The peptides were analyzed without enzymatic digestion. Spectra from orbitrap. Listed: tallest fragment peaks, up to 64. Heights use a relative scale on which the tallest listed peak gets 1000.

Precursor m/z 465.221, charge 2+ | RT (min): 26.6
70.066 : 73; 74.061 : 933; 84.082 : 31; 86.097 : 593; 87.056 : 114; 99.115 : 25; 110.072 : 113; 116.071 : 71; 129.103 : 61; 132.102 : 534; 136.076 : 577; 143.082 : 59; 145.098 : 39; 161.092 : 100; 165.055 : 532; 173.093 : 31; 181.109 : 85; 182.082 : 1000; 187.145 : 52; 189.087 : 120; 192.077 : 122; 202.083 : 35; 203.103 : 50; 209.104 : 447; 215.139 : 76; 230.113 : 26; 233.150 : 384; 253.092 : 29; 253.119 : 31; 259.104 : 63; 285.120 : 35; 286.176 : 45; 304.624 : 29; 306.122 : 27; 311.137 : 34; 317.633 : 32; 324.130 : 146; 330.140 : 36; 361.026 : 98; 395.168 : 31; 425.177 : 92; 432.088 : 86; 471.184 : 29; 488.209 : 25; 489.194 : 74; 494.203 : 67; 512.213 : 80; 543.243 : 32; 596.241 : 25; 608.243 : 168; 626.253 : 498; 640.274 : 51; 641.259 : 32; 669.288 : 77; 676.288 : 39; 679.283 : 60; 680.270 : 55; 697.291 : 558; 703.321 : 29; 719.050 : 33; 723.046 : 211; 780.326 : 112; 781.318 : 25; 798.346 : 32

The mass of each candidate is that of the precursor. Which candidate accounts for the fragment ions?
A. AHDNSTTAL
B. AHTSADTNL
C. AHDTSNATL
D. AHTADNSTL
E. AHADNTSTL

Candidate C, AHDTSNATL.

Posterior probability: 0.99
Explained peaks: immonium T 74.061, immonium L/I 86.097, immonium N 87.056, immonium H 110.072, y1 132.102, internal AT-CO 145.098, internal TS-CO 161.092, internal AT 173.093, a2 181.109, internal TS 189.087, internal SN 202.083, b2 209.104, y2-H2O 215.139, y2 233.150, internal HD 253.092, y3-H2O 286.176, b6-H2O++ 304.624, b3-H2O 306.122, b3 324.130, b4 425.177, b5-H2O 494.203, b5 512.213, b6-H2O 608.243, b6 626.253, b7-H2O 679.283, b7-NH3 680.270, b7 697.291, y7-H2O 703.321, b8-H2O 780.326, b8-NH3 781.318, b8 798.346